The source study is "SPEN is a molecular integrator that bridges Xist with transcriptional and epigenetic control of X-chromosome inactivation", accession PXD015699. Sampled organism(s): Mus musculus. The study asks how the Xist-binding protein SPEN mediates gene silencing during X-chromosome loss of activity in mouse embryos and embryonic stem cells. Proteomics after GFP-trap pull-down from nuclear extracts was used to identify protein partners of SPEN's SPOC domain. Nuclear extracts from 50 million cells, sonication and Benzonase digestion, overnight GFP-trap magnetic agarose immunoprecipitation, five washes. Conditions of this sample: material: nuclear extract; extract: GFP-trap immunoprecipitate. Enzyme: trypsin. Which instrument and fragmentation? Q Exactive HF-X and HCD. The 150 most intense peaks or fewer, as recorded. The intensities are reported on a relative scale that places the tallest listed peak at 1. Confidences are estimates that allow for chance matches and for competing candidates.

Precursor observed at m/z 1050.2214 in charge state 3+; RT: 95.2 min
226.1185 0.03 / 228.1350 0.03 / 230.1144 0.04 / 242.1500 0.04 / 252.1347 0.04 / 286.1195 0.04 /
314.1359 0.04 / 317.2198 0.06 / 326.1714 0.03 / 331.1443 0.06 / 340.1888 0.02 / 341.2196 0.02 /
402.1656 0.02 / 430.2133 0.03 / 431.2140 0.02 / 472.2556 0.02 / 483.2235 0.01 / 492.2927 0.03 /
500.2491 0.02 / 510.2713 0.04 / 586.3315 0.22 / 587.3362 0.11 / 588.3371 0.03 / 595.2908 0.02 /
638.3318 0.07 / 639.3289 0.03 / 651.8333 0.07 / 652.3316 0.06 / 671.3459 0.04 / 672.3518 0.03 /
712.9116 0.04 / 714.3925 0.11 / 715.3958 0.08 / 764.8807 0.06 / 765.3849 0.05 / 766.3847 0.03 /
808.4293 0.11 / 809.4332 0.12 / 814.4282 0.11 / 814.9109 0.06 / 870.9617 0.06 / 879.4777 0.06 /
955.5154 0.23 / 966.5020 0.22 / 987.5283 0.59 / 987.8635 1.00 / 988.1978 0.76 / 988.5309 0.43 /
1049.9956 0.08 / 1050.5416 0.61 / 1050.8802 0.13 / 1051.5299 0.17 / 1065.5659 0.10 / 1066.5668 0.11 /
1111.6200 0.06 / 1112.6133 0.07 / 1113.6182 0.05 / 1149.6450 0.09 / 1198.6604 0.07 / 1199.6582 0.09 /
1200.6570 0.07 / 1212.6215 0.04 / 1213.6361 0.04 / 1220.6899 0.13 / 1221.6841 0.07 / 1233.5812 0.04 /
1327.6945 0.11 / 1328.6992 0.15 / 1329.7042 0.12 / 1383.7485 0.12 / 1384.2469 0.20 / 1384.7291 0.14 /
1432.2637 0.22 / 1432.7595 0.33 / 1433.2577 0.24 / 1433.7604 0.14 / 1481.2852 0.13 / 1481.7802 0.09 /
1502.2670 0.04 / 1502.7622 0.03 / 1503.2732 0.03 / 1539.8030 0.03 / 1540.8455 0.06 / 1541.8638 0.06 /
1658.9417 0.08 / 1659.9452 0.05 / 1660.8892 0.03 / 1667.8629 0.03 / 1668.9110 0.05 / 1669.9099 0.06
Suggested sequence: GMPPPSNWRQPELPEVIAMLGFRLDAVK - about even
Peak annotations: 1432.7595 y25++ isotope, 1433.2577 y25++ 2nd isotope, 1432.2637 y25++, 1384.2469 y24++ isotope, 1433.7604 y25++ 3rd isotope, 1220.6899 y11, 1383.7485 y24++, 1149.6450 y10, 1658.9417 y15, 1221.6841 y11 isotope, 317.2198 y3, 1659.9452 y15 isotope, 286.1195 b3